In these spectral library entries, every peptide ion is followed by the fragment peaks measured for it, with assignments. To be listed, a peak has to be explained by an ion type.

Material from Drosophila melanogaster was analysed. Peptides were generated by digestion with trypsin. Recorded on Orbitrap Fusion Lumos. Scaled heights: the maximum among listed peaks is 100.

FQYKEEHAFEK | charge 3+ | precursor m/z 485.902
129.100 100 y1-H2O
130.085 30 y1-NH3
136.075 23 imm. Y
147.112 30 y1
276.136 33 b2
371.677 17 y6-H2O++
423.227 24 y3
494.254 46 y4
509.249 33 y8++
590.781 76 b9++
646.302 64 b10-H2O++
889.399 71 y7
Posterior probability: 0.99

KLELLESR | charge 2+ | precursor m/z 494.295
101.108 2 a1
175.120 3 y1
225.162 1 b2-NH3
242.191 2 b2
262.155 7 y2
504.282 7 y4
617.373 14 y5
746.412 57 y6
859.498 52 y7
987.592 100 precursor
Posterior probability: 0.99

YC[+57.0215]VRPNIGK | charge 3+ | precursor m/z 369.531
129.101 16 y1-H2O
130.085 9 y1-NH3
133.041 2 imm. C(cam)
136.075 100 imm. Y
147.112 11 y1
186.122 6 y2-H2O
187.106 3 y2-NH3
204.133 21 y2
317.220 3 y3
324.098 2 b2
342.712 3 y6++
416.204 6 C[+57.0215]VR internal
463.746 3 y8-NH3++
467.270 12 VRPN internal
528.314 7 y5
667.393 4 y6-NH3
684.409 7 y6
783.488 28 y7
790.360 5 b6
943.515 33 y8
Posterior probability: 0.99